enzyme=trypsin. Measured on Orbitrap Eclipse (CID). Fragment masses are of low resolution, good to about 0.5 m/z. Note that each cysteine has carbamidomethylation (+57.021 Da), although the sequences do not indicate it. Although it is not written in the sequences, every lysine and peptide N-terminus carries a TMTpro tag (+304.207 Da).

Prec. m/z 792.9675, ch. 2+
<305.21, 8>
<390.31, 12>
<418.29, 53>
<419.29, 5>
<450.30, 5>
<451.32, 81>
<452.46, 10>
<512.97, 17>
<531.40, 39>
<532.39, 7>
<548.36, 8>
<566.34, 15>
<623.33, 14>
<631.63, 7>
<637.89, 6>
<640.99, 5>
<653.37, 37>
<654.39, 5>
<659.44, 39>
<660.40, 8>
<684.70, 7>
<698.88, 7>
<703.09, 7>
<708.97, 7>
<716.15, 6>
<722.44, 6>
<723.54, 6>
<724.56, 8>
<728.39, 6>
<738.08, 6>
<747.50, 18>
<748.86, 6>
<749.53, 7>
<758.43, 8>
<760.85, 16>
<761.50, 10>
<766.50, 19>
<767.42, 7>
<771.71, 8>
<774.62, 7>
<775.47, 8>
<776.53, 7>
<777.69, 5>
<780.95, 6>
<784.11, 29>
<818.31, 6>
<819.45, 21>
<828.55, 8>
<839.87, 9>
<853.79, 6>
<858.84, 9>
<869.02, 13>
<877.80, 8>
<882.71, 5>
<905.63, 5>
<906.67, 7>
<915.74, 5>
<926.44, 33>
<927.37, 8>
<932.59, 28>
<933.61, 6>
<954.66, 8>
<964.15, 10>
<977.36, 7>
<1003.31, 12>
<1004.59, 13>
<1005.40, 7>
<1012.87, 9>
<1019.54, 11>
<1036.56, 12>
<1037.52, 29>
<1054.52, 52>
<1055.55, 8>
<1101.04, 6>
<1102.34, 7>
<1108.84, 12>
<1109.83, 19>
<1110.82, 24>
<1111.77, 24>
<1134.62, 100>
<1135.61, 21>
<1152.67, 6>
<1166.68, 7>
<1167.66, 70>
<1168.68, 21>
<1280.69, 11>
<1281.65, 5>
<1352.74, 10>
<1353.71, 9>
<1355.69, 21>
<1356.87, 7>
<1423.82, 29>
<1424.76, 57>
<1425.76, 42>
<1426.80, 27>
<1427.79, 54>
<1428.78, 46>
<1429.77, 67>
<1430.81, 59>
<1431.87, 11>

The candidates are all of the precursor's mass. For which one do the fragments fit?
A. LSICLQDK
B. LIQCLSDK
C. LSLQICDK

Chosen: B (LIQCLSDK). b and y ions matched to peaks: 6 for A, 14 for B and 7 for C.

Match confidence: near certain, 99%
Peaks accounted for: [(390.31, "a1"), (418.29, "b1"), (419.29, "b1 M+1"), (451.32, "y1"), (452.46, "y1 M+1"), (531.40, "b2"), (532.39, "b2 M+1"), (548.36, "y2-H2O"), (566.34, "y2"), (653.37, "y3"), (654.39, "y3 M+1"), (659.44, "b3"), (660.40, "b3 M+1"), (749.53, "y4-NH3"), (766.50, "y4"), (767.42, "y4 M+1"), (784.11, "parent-H2O^2+"), (819.45, "b4"), (926.44, "y5"), (927.37, "y5 M+1"), (932.59, "b5"), (933.61, "b5 M+1"), (1019.54, "b6"), (1036.56, "y6-H2O"), (1037.52, "y6-NH3"), (1054.52, "y6"), (1055.55, "y6 M+1"), (1134.62, "b7"), (1135.61, "b7 M+1"), (1167.66, "y7"), (1168.68, "y7 M+1")]